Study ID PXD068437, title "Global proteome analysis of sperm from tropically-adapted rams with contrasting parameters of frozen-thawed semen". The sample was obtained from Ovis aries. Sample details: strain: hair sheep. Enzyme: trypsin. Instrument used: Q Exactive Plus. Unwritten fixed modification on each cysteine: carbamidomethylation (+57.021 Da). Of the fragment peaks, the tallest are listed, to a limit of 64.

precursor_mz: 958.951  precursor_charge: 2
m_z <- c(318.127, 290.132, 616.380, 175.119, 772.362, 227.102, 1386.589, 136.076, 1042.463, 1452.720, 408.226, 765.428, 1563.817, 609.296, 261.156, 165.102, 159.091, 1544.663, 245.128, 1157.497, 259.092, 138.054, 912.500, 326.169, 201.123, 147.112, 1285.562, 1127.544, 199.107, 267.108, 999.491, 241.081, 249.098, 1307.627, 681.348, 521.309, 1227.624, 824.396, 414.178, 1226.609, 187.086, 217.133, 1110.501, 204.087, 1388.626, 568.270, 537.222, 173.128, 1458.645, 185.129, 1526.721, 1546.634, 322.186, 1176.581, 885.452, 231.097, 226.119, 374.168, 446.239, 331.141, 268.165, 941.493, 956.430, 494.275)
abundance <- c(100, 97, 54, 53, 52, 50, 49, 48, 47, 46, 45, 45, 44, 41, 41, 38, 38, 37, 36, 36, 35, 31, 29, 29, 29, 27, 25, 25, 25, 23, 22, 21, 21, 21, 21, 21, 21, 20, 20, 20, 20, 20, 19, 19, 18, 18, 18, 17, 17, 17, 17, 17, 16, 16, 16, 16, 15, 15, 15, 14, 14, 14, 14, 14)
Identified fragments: 136.076 = Imm-Y, 147.112 = y1, 159.091 = Imm-W, 261.156 = y2, 290.132 = a2, 318.127 = b2, 326.169 = PEV internal, 374.168 = FPE internal, 446.239 = y4, 568.270 = PEVQN internal, 609.296 = y5, 772.362 = y6, 885.452 = y7, 999.491 = y8, 1127.544 = y9, 1226.609 = y10, 1452.720 = y12
Assignment: MWFPEVQNIYYQGNK (0.99)
Chemical formula: C90H125N21O24S | Order not fixed by the main ion series: M1-W2, P4-E5, Q12-G13